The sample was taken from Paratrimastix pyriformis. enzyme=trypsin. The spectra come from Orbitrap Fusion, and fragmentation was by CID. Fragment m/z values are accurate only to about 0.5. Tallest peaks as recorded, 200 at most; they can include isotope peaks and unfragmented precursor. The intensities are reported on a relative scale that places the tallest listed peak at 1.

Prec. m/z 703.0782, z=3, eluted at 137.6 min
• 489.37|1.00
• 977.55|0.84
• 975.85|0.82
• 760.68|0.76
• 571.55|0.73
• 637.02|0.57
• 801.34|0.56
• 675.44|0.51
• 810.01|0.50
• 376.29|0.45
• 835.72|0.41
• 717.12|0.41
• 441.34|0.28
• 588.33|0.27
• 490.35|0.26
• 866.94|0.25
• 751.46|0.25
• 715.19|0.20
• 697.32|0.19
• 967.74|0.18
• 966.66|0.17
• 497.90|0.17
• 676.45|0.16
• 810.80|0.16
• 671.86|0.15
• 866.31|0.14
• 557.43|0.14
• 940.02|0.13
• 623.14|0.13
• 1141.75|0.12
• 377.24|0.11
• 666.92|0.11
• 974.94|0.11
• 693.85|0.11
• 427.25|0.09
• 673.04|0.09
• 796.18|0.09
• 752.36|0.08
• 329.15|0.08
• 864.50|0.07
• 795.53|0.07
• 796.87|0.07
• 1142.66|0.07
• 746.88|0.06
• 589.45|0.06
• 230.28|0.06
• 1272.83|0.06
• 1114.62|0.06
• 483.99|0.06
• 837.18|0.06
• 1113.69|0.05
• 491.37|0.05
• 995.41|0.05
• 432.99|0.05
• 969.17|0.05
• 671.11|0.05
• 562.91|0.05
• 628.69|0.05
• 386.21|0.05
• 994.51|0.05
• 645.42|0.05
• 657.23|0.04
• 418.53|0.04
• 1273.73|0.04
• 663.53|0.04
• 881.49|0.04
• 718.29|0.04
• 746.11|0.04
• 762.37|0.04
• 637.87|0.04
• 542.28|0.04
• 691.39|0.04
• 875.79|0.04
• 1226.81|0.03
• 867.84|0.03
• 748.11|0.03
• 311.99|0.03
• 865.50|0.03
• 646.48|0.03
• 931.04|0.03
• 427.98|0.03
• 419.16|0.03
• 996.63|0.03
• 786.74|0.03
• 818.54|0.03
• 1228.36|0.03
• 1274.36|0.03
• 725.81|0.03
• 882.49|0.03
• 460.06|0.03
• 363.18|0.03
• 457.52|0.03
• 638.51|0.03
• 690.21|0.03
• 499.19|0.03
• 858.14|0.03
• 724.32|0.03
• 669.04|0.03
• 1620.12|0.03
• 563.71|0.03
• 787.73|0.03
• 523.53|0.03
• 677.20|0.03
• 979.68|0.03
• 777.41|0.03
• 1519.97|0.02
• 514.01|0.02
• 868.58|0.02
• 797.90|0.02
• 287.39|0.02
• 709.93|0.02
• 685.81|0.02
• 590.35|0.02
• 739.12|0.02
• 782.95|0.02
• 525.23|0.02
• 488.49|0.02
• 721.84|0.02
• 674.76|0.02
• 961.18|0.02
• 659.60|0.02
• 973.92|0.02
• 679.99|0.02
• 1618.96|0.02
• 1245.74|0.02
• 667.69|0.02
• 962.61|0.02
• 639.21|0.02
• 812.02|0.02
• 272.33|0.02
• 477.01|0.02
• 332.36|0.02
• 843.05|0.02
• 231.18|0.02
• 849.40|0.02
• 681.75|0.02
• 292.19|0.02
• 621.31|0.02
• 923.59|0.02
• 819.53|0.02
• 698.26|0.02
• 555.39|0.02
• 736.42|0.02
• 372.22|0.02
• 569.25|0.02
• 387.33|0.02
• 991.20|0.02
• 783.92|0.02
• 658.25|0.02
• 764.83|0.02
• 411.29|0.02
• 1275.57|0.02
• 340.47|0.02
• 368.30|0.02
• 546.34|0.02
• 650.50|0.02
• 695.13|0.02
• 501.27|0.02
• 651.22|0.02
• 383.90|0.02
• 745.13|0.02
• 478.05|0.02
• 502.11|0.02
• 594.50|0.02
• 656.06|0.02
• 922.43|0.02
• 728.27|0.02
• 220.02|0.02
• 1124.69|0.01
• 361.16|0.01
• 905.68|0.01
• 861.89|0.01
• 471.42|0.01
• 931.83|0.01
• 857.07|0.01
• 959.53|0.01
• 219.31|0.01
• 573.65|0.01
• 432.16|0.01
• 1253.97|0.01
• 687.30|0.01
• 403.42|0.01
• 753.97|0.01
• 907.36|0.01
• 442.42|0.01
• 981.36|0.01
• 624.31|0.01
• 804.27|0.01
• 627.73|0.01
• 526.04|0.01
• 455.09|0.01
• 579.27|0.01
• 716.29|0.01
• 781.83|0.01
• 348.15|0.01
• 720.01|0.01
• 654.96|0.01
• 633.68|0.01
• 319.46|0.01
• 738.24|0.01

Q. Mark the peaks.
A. y1+ +K[TMT6plex] (376.29) | y2+ +I (489.37) | y3+ +V (588.33) | y4+ +S (675.44) | y5+ +C[Carbamidomethyl] (835.72) | y6+ +M (966.66) | y7+ +F (1113.69) | y7++ (557.43) | y8+ +L (1226.81) | b2+ +[TMT6plex]-GV (386.21) | b3+ +R (542.28) | b6+ +PLE (881.49) | b6++ (441.34) | b7+ +L (994.51) | b7++ (497.90) | b8+ +F (1141.75) | b8++ (571.55) | b9+ +M (1272.83) | b9++ (637.02) | b10++ +C[Carbamidomethyl] (717.12) | b11++ +S (760.68) | b12+ +V (1618.96) | b12++ (810.01) | b13++ +I (866.94) | b11-H2O++ (751.46) | b12-H2O++ or b12-NH3++ (801.34) | precursor-H2O+++ (697.32) | y1+ isotope (377.24) | b2+ isotope (387.33) | y2+ isotope (490.35) | y3+ isotope (589.45) | y4+ isotope (676.45) | b6+ isotope (882.49) | b8+ isotope (1142.66) | b9+ isotope (1273.73)

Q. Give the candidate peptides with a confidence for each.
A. [TMT6plex]-GVRPLELFMC[Carbamidomethyl]SVIK[TMT6plex]
ID confidence: 0.99
Alternative assignments: none close

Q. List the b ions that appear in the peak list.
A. b2, b3, b6, b7, b8, b9, b10, b11, b12 and b13.

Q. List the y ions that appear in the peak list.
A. y1, y2, y3, y4, y5, y6, y7 and y8.